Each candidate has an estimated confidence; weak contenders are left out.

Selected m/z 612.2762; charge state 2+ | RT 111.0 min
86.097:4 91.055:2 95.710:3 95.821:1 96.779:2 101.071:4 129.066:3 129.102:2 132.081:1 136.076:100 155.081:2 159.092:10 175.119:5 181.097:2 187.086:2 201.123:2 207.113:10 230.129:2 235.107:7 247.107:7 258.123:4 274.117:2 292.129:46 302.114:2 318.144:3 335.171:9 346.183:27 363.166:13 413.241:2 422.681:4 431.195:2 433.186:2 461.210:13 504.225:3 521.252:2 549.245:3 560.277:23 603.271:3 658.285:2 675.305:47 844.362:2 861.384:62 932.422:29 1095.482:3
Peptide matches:
- GAYAWDVDGNR, probability 0.99
Modifications: none
Chemical formula: C53H74N16O18
Calculated mass: 1222.5367 Da
Residues whose order the peaks leave open: G1-A2, G9-N10
Identified fragments: y1 (175.119), y3 (346.183), y4 (461.210), y5 (560.277), y6 (675.305), y7 (861.384), y7^2+ (431.195), y8 (932.422), y9 (1095.482), b2 (129.066), b3 (292.129), b4 (363.166), b5 (549.245), y6-NH3 (658.285), y7-NH3 (844.362), y7-NH3^2+ (422.681), b3-H2O (274.117), a2 (101.071), a4 (335.171), a5 (521.252), precursor-H2O^2+ (603.271), int AY-CO (207.113), int AW-CO (230.129), int AY (235.107), int AW (258.123), int WD (302.114), Imm-Y (136.076), Imm-W (159.092)

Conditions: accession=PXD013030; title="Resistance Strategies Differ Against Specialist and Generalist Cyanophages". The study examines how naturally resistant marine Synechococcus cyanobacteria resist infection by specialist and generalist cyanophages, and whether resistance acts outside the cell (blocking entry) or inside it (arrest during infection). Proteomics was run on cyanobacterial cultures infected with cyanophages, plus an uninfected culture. The sample: organism: Synechococcus; treatment: cyanophage infection. The protease here was trypsin. These are HCD spectra acquired on Q Exactive.